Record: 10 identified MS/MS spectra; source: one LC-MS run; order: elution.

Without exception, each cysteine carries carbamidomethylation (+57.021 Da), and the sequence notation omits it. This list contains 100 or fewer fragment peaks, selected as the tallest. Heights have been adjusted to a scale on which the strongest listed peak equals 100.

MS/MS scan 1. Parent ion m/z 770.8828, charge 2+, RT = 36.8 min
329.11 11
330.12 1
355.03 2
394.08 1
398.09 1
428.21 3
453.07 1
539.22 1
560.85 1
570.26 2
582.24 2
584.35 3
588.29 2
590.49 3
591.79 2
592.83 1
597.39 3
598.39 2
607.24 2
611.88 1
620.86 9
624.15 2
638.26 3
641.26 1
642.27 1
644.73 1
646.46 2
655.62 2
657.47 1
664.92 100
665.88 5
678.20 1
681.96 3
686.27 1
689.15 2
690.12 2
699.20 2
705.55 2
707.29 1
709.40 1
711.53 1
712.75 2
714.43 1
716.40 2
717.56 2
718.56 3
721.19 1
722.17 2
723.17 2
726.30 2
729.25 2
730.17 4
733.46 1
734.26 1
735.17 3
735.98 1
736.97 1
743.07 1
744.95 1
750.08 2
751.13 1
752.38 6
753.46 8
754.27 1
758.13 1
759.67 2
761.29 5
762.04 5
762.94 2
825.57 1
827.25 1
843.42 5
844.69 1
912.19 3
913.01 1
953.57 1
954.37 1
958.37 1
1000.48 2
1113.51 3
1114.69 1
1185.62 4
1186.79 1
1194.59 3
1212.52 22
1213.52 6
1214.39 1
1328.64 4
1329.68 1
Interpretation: LVPGESEDGSAAVPGR
Certainty: 98%
Neutral mass: 1539.751 Da
Stretches of unproven order: L1-V2, P3-A12, P14-R16
Labelled peaks: y3 = 329.11, y4 = 428.21, y14 = 1328.64, y14++ = 664.92, b12 = 1113.51, b13 = 1212.52, b13-H2O = 1194.59, p-H2O++ = 762.04, b12 isotope = 1114.69, y14 isotope = 1329.68

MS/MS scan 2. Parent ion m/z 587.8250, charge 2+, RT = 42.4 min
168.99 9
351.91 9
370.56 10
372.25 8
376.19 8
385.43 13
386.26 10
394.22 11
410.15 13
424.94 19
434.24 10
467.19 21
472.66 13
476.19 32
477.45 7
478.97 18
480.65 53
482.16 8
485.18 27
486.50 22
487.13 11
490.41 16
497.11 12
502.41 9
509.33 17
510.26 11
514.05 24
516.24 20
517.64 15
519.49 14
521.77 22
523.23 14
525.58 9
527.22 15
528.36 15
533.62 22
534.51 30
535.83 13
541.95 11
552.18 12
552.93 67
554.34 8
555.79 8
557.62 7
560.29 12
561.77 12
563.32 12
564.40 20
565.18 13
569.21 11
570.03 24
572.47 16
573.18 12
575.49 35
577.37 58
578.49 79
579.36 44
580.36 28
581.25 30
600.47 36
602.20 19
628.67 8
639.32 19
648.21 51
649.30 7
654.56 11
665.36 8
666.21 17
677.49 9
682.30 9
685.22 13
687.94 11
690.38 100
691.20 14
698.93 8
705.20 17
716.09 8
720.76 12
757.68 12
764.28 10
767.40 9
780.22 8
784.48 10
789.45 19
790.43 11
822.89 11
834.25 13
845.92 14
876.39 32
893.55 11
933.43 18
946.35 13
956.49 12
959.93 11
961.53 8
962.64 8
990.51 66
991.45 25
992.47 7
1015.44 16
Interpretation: LANSVDVTSLR
Certainty: 99%
Neutral mass: 1173.635 Da
Stretches of unproven order: L1-A2, T8-R11
Labelled peaks: y4 = 476.19, y5 = 575.49, y6 = 690.38, y7 = 789.45, y8 = 876.39, y9 = 990.51, b5 = 485.18, b6 = 600.47, b5-H2O = 467.19, b7-NH3 = 682.30, p-H2O++ = 578.49, y6 isotope = 691.20, y7 isotope = 790.43, y9 isotope = 991.45

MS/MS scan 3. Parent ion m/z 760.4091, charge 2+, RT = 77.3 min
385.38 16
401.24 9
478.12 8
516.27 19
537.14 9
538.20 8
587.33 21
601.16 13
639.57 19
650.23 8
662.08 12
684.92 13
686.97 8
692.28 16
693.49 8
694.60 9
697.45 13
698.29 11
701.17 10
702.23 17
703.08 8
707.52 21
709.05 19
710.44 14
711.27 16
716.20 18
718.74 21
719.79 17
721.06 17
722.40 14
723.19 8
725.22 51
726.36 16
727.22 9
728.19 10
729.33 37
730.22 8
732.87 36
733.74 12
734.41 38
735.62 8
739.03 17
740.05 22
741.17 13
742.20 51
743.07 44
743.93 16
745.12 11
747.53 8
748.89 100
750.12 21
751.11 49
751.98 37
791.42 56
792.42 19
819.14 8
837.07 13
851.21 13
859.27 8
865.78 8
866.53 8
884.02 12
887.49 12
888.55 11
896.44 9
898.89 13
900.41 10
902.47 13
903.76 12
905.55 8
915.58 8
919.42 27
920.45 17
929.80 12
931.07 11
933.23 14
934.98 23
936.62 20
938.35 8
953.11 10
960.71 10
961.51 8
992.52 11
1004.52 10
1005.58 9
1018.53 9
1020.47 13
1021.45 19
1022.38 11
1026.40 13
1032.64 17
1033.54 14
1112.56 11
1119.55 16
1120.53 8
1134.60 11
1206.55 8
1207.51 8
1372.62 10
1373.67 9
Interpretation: LEASSLQGFADLLR
Certainty: 99%
Neutral mass: 1518.804 Da
Stretches of unproven order: L1-A3, D11-R14
Labelled peaks: y4 = 516.27, y5 = 587.33, y6 = 734.41, y7 = 791.42, y8 = 919.42, y9 = 1032.64, y11 = 1206.55, b6 = 601.16, b7 = 729.33, b10 = 1004.52, y8-NH3 = 902.47, a9 = 905.55, y3 or b4 = 401.24, y10 or b11 = 1119.55, p-H2O++ = 751.11, b7 isotope = 730.22, y7 isotope = 792.42, y8 isotope = 920.45

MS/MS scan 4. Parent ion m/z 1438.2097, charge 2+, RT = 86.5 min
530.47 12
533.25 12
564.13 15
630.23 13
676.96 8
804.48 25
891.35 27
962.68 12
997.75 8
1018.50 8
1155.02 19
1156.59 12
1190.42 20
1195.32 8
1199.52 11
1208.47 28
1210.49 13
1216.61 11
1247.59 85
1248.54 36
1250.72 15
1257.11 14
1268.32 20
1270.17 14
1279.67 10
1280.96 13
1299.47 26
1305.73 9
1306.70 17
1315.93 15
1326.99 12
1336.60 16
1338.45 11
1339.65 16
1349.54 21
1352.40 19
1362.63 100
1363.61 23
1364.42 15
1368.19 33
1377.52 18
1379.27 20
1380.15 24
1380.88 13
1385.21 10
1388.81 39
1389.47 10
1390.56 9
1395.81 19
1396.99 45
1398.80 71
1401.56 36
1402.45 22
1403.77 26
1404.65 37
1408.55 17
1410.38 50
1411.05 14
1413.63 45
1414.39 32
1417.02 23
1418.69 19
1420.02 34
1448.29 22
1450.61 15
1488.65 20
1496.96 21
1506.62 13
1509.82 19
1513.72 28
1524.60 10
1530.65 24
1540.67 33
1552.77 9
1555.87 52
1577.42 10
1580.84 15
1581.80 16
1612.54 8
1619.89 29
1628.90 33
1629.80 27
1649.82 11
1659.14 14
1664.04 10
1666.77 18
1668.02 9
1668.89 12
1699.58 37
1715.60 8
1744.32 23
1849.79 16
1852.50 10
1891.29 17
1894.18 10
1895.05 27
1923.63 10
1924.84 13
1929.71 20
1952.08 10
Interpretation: SLFLLSGGGNDFSAFDPSTASPQAYVVK
Certainty: 90%
Neutral mass: 2874.405 Da
Stretches of unproven order: S1-N10, D11-F12, P17-T19, P22-K28
Labelled peaks: y7 = 804.48, y8 = 891.35, y9 = 962.68, y12 = 1247.59, y13 = 1362.63, y14 = 1509.82, y15 = 1580.84, y18 = 1929.71, b12 = 1208.47, b15 = 1513.72, b16 = 1628.90, b12-H2O = 1190.42, b14-NH3 = 1349.54, y12 isotope = 1248.54, y13 isotope = 1363.61, y15 isotope = 1581.80, b16 isotope = 1629.80

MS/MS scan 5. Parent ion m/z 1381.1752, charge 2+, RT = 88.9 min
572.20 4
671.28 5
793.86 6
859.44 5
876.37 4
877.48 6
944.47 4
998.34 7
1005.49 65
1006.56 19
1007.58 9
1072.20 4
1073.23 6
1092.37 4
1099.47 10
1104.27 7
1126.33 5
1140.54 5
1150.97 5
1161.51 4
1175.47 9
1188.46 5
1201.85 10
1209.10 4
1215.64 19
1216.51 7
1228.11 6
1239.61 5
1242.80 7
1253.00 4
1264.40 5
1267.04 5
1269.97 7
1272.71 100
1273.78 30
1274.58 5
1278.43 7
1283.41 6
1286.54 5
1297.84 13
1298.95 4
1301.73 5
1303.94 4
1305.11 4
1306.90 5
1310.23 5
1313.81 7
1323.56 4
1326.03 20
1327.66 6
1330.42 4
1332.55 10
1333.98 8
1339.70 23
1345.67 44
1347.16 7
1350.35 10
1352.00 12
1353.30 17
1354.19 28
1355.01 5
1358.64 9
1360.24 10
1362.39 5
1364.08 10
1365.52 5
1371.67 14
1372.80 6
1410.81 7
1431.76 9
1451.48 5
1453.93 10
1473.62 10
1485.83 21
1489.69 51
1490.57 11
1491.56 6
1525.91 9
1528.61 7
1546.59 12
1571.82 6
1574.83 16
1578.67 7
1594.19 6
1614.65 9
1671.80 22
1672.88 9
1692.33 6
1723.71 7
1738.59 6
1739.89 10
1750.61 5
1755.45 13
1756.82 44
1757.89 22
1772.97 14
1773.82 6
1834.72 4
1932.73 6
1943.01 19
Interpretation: MALDDLCGLTGENVGPLPGYLEEAVK
Certainty: 90%
Neutral mass: 2760.336 Da
Stretches of unproven order: M1-C7, G11-E12, P16-L17, P18-K26
Labelled peaks: y9 = 1005.49, y11 = 1215.64, y12 = 1272.71, y13 = 1371.67, y14 = 1485.83, y16 = 1671.80, y17 = 1772.97, y19 = 1943.01, b8 = 876.37, b14 = 1489.69, b15 = 1546.59, b17 = 1756.82, y6-NH3 = 671.28, b15-H2O = 1528.61, b17-NH3 = 1739.89, y9 isotope = 1006.56, y11 isotope = 1216.51, y12 isotope = 1273.78, y13 isotope = 1372.80, b14 isotope = 1490.57, y16 isotope = 1672.88, b17 isotope = 1757.89, y17 isotope = 1773.82

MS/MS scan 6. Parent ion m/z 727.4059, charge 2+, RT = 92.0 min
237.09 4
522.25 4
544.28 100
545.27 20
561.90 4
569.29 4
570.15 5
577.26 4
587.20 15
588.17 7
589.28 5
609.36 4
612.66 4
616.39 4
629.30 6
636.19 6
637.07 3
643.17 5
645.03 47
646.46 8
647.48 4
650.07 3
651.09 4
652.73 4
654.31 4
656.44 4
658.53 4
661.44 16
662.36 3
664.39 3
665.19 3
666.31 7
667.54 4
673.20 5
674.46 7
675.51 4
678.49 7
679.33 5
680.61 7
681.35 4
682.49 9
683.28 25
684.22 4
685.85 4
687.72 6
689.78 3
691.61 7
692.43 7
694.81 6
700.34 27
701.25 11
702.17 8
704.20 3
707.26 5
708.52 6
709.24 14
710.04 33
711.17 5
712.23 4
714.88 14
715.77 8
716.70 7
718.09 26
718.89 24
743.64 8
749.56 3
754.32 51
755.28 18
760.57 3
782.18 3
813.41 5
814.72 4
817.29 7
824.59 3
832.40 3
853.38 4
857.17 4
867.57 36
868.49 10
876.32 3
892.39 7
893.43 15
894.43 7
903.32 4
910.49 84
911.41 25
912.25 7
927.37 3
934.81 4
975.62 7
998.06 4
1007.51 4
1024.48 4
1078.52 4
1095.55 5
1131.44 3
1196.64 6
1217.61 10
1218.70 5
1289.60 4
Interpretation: SGLTNNLPLPPLAF
Certainty: 99%
Neutral mass: 1452.797 Da
Stretches of unproven order: S1-L3, P8-L9, P11-L12, A13-F14
Labelled peaks: y2 = 237.09, y5 = 544.28, y7 = 754.32, y8 = 867.57, y10 = 1095.55, y11 = 1196.64, b6 = 587.20, b7 = 700.34, b9 = 910.49, b10 = 1007.51, b12 = 1217.61, y10-NH3 = 1078.52, b6-H2O = 569.29, b6-NH3 = 570.15, b7-NH3 = 683.28, b9-H2O = 892.39, b9-NH3 = 893.43, y5 isotope = 545.27, b6 isotope = 588.17, b7-NH3 isotope = 684.22, b7 isotope = 701.25, y7 isotope = 755.28, y8 isotope = 868.49, b9-NH3 isotope = 894.43, b9 isotope = 911.41, b12 isotope = 1218.70

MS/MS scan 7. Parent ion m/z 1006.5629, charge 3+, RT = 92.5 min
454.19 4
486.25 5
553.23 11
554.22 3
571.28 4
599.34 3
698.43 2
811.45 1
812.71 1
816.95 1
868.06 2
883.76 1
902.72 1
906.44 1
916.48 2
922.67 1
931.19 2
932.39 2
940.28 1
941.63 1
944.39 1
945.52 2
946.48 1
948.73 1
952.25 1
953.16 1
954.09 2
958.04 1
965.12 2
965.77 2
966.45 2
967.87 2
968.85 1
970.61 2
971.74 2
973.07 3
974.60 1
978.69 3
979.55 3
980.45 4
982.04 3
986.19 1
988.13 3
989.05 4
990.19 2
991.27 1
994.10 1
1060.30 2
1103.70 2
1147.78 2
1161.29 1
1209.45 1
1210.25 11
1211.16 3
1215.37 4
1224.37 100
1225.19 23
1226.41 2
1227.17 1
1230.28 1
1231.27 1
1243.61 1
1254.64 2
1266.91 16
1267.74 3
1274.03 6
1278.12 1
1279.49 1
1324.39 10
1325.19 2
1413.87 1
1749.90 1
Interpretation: [Acetyl]-AGTVTVPGSSVPSTPLLKDELDIVIPTIR
Certainty: 90%
Neutral mass: 3016.667 Da
Stretches of unproven order: A1-V4, P7-S10, V11-I23, P26-R29
Labelled peaks: y4 = 486.25, y5 = 599.34, y6 = 698.43, y19++ = 1060.30, y23++ = 1224.37, y24++ = 1274.03, y25++ = 1324.39, b6 = 571.28, b24++ = 1210.25, b25++ = 1266.91, y23-H2O++ = 1215.37, b5-H2O = 454.19, b6-H2O = 553.23, b11-H2O = 980.45, b6-H2O isotope = 554.22

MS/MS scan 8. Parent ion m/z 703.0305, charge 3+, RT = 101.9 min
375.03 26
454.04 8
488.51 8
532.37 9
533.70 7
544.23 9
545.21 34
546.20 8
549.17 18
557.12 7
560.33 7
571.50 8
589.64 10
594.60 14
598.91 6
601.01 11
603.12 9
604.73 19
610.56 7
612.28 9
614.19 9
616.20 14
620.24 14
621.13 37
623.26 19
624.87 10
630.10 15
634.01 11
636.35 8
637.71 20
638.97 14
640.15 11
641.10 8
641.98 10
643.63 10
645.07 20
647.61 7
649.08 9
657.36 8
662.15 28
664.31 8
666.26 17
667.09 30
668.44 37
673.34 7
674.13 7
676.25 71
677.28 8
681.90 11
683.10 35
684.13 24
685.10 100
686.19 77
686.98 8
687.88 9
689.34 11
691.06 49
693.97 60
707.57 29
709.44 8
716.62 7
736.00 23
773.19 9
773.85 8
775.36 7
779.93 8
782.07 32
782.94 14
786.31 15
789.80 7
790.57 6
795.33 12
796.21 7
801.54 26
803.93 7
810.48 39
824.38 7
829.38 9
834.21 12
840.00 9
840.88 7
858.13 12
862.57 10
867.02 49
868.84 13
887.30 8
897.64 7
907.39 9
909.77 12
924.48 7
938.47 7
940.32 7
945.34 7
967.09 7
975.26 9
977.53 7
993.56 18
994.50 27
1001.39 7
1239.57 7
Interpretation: SGSEGIAAINTIMSVMGIDLK
Certainty: 90%
Neutral mass: 2106.070 Da
Stretches of unproven order: S1-S3, E4-A8, L20-K21
Labelled peaks: y3 = 375.03, y5 = 545.21, y6 = 676.25, y7 = 775.36, y8 = 862.57, y9 = 993.56, y11++ = 604.73, y18++ = 938.47, b8 = 673.34, b9 = 786.31, b11 = 1001.39, b13++ = 623.26, b16++ = 782.07, b17++ = 810.48, b18++ = 867.02, b19++ = 924.48, y5 isotope = 546.20, y6 isotope = 677.28

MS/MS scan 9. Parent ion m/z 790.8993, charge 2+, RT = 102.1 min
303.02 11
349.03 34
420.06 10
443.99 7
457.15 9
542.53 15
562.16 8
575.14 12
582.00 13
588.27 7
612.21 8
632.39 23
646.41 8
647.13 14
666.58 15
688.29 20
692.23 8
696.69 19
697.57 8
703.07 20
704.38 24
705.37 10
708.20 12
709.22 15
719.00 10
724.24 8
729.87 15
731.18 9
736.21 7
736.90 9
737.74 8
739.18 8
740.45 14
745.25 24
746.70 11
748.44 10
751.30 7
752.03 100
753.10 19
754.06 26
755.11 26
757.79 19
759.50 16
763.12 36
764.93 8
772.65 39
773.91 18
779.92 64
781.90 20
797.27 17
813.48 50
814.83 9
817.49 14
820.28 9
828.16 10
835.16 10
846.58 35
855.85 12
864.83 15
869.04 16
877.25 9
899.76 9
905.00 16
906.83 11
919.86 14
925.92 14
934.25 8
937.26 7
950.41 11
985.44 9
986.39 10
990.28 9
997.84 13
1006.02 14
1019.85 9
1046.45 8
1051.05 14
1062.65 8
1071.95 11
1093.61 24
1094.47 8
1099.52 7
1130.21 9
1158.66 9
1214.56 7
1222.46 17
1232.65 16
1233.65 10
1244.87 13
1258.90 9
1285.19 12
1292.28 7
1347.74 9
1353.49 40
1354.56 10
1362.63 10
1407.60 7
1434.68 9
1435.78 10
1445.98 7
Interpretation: NLMEEFLEILDSK
Certainty: 90%
Neutral mass: 1579.784 Da
Stretches of unproven order: N1-L2, E5-F6, D11-S12
Labelled peaks: y3 = 349.03, y5 = 575.14, y6 = 704.38, y7 = 817.49, y9 = 1093.61, y10 = 1222.46, y11 = 1353.49, b7 = 877.25, b10 = 1232.65, b12 = 1434.68, y4-H2O = 443.99, b10-H2O = 1214.56, a6 = 736.21, p-H2O++ = 781.90, y6 isotope = 705.37, y9 isotope = 1094.47, b10 isotope = 1233.65, y11 isotope = 1354.56, b12 isotope = 1435.78

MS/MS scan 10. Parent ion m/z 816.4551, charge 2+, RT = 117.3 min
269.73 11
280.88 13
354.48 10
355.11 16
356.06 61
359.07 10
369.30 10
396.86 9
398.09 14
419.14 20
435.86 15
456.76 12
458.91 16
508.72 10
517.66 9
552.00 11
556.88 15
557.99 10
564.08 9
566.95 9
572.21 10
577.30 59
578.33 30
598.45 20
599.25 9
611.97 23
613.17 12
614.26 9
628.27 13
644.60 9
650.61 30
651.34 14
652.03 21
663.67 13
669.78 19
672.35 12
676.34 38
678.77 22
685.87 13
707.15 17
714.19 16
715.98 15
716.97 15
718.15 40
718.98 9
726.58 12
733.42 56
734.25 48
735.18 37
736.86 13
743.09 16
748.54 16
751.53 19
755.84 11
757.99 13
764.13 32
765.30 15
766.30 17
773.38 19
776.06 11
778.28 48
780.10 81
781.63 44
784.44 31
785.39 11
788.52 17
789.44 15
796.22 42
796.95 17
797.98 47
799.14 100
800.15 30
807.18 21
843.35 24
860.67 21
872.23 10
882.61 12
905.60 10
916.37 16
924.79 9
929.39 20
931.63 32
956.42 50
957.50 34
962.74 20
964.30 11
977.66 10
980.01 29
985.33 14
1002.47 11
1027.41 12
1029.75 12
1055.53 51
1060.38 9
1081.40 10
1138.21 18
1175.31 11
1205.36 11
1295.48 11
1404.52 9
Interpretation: [Gln->pyro-Glu]-QLSFLEAALVPFVSK
Certainty: 98%
Neutral mass: 1630.896 Da
Stretches of unproven order: Q1-L5, P11-K15
Labelled peaks: y5 = 577.30, y6 = 676.34, y7 = 789.44, y9 = 931.63, b5 = 572.21, b8 = 843.35, b9 = 956.42, b10 = 1055.53, y5 isotope = 578.33, b9 isotope = 957.50

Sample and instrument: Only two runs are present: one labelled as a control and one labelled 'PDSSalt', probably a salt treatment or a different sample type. Peptides were generated by digestion with trypsin. Precursors were fragmented using CID. Fragment tolerance: 0.5 m/z.